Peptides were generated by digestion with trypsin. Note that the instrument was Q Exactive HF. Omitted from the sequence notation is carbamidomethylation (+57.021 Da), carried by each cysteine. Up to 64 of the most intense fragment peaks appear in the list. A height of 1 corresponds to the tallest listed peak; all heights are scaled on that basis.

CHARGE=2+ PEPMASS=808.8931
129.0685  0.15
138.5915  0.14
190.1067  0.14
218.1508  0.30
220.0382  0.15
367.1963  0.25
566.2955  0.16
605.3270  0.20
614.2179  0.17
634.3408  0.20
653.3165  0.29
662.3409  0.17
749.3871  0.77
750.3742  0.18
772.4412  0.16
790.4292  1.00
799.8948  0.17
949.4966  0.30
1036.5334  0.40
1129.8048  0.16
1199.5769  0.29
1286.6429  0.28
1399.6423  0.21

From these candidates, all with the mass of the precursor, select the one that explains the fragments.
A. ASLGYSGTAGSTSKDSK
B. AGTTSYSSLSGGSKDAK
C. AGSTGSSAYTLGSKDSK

B fits best. Matching b and y ions: 0 for A, 9 for B and 0 for C.

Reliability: 0.99
Peak assignments:
- y8+, 749.3871
- y11+, 1036.5334
- y2+, 218.1508
- y10+, 949.4966
- y12+, 1199.5769
- y13+, 1286.6429
- b15+, 1399.6423
- y6+, 605.3270
- y7+, 662.3409
- precursor-H2O++, 799.8948